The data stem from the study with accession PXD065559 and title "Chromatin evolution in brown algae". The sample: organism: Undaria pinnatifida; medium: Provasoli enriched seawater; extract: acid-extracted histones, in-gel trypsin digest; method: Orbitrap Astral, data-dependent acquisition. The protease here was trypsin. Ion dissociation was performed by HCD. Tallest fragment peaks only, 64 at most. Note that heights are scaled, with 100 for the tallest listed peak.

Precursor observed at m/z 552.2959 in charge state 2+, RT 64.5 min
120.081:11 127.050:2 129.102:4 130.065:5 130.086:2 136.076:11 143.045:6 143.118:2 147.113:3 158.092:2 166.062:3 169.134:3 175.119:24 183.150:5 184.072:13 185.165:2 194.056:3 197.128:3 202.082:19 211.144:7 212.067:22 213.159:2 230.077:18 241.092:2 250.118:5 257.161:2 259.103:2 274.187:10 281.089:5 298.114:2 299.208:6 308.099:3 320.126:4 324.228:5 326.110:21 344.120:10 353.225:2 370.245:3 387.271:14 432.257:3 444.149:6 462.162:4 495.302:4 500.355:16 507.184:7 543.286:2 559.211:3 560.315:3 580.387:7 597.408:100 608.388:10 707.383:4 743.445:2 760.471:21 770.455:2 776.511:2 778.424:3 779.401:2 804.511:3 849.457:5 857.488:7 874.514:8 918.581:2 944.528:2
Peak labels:
mz,ion
136.076,imm Y
143.045,b2
158.092,y1-NH3
175.119,y1
183.150,internal PI-CO
185.165,internal LV-CO
202.082,a3
211.144,internal PI
212.067,b3-H2O
213.159,internal LV
230.077,b3
241.092,internal GSN-H2O
257.161,y2-NH3
259.103,internal GSN
274.187,y2
299.208,y5(2+)
324.228,internal PIL
326.110,b4-H2O
344.120,b4
370.245,y3-NH3
387.271,y3
500.355,y4
507.184,b5
543.286,parent-H2O(2+)
580.387,y5-NH3
597.408,y5
743.445,y6-NH3
760.471,y6
857.488,y7-NH3
874.514,y7
944.528,y8-NH3
Assignment: (fo)-GGSNYPILVR - 0.90
Modifications: formylation on the N-terminus; Formula: C49H78N14O15; Calculated mass: 1102.5771 Da; Matched intensity: 74%; Measured neutral mass: 1102.577 Da; Order not shown by the fragments: G1-G2